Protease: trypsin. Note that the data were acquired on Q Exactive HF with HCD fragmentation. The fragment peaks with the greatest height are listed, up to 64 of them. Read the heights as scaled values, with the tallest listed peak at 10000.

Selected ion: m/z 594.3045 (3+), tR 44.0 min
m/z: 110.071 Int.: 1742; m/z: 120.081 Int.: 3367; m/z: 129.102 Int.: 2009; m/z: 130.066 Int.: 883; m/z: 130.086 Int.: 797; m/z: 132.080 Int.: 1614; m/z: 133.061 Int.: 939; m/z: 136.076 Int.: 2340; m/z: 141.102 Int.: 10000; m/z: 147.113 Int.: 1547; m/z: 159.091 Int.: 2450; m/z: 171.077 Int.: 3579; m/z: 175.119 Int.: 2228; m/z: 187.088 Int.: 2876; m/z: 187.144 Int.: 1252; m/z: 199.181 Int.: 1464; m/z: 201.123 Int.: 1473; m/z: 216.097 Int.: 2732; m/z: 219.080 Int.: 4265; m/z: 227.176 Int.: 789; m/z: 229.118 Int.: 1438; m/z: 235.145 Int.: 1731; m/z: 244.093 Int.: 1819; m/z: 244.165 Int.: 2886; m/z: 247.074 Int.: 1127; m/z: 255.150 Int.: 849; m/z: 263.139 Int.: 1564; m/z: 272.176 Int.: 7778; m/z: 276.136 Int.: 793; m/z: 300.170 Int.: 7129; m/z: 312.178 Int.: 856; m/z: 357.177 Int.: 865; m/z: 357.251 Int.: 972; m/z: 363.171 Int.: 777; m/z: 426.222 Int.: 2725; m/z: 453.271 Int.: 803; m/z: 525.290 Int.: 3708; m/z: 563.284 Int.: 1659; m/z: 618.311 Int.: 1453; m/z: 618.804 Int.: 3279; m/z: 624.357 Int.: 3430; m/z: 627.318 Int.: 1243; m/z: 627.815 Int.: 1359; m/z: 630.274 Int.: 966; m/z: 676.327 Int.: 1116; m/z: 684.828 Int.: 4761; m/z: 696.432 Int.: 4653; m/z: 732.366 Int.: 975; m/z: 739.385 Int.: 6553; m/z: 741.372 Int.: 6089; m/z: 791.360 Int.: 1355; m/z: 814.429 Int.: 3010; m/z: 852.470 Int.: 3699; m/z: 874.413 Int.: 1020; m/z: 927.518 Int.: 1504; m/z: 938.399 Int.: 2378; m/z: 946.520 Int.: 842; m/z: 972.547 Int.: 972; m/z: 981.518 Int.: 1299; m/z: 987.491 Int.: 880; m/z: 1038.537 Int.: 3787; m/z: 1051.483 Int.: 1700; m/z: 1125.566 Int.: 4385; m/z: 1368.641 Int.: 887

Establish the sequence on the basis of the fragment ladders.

At charge 3+, a precursor m/z of 594.3045 gives a neutral mass of 1779.892 Da.

For the y series, read from the C-terminus and start from water plus a proton (19.018):
y1 175.119: +156.101 = R
y2 312.178: +137.059 = H
y3 426.222: +114.044 = N
y4 525.290: +99.068 = V
y5 624.357: +99.067 = V
y6 739.385: +115.028 = D
y7 852.470: +113.085 = L/I
y8 981.518: +129.048 = E
y9 1038.537: +57.019 = G
y10 1125.566: +87.029 = S
y12 1368.641: +243.075 = a gap that could be D + Q, or E + N
MH+ exceeds the last y ion by 412.26, corresponding to an unassigned stretch

These steps get as far as [gap 412.26][gap 243.075]SGELDVVNHR, leaving the gaps open. Read L as L or I.

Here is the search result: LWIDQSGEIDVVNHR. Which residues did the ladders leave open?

Gap 412.26 -> LWI (412.247)
Gap 243.075 -> DQ (243.086)
Calculated mass 1779.890 Da; observed 1779.892 Da.

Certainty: very high
Ion assignments: 272.176 = a2 | 300.170 = b2 | 739.385 = y6 | 741.372 = y13^2 | 684.828 = y12^2 | 1125.566 = y10 | 1038.537 = y9 | 525.290 = y4 | 852.470 = y7 | 624.357 = y5 | 618.804 = y11-17^2 | 216.097 = int. QS | 426.222 = y3 | 159.091 = Imm-W | 175.119 = y1 | 244.093 = int. DQ | 110.071 = Imm-H | 563.284 = y10^2 | 201.123 = int. ID-28 | 618.311 = y11-18^2 | 229.118 = int. ID | 627.815 = y11^2 13C | 981.518 = y8 | 627.318 = y11^2 | 732.366 = y13-18^2 | 1368.641 = y12 | 357.177 = int. IDQ | 312.178 = y2